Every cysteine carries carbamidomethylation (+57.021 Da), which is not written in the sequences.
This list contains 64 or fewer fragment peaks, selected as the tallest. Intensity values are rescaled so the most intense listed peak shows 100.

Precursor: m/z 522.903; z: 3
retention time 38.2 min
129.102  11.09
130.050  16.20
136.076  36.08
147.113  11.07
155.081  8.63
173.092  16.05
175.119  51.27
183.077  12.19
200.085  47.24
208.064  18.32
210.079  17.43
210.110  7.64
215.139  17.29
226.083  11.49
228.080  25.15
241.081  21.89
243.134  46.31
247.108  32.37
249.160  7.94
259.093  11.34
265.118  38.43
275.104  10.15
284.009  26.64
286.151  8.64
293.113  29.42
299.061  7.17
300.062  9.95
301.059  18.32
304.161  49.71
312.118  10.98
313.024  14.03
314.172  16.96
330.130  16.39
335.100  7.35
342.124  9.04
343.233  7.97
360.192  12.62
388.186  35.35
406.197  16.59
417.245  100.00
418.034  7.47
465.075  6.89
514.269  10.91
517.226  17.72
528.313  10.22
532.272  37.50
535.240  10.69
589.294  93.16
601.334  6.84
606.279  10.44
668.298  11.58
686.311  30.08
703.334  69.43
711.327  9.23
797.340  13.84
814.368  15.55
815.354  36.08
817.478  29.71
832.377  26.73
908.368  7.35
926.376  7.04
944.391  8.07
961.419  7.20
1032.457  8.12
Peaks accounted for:
mz,ion
136.076,Imm-Y
175.119,y1
215.139,int LE-CO
241.081,int EE-H2O
243.134,int LE
259.093,int EE
265.118,a2
275.104,b2-H2O
286.151,y2-H2O
293.113,b2
304.161,y2
312.118,int EAE-H2O
314.172,int LEA
330.130,int EAE
388.186,b3-H2O
406.197,b3
417.245,y3
517.226,p-NH3+++
532.272,y4
535.240,b4
589.294,y5
606.279,b5
686.311,y6-NH3
703.334,y6
814.368,y7-H2O
815.354,y7-NH3
832.377,y7
944.391,y8-NH3
961.419,y8
1032.457,y9
Best candidate: EYLEAEENGDLER
Confidence: 99%
Chemical formula: C65H99N17O28
Theoretical neutral mass: 1565.6845 Da
From protein: Splicing factor ESS-2 homolog (ESS2, Q96DF8)
Measured neutral mass: 1565.687 Da
Order not shown by the fragments: E1-Y2

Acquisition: Taxon: Homo sapiens. Enzyme used for proteolysis: trypsin. The spectra were recorded with HCD fragmentation.